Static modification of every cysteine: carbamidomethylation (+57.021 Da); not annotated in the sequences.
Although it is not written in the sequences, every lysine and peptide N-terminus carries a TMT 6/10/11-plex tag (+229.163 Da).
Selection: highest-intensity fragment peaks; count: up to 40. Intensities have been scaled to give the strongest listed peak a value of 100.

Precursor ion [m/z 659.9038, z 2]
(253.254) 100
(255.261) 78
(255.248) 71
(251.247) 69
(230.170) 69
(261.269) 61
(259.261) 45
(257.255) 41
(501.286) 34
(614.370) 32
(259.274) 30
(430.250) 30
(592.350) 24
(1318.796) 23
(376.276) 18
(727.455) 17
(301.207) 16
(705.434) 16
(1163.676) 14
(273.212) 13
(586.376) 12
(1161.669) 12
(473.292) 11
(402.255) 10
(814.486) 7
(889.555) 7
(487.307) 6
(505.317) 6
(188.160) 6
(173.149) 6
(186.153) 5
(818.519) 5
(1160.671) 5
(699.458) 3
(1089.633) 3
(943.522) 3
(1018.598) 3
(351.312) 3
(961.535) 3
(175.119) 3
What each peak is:
376.276 y1
505.317 y2
592.350 y3
705.434 y4
818.519 y5
889.555 y6
1018.598 y7
301.207 b1
430.250 b2
501.286 b3
614.370 b4
727.455 b5
814.486 b6
943.522 b7
487.307 y2-H2O
273.212 a1
402.255 a2
473.292 a3
586.376 a4
699.458 a5
1318.796 prec
230.170 tag ion
Proposed sequence: AEALLSEK (prob. 99%)
Formula: C53[13C]8H105N11[15N]2O18
Monoisotopic mass: 1317.7910 Da
Precursor error: +1.6 ppm
Intensity explained: 40%
Cleavages seen: 7 of 7
From protein: Insulin-like growth factor 2 mRNA-binding protein 1 (MGAL_10B074132, A0A8B6DGX5)
Location: 339-346
Species: Mytilus galloprovincialis

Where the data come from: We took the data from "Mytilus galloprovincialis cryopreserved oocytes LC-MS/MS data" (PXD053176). Origin (species): Mytilus galloprovincialis. The sample: material: oocytes; multiplexed conditions: seawater control, DMSO 1.5 M, ethylene glycol 1.5 M, each cryoprotectant with flash freezing or monitored slow freezing; fraction: 4. The proteins had been digested by trypsin. Tandem mass spectra were obtained on LTQ Orbitrap Elite.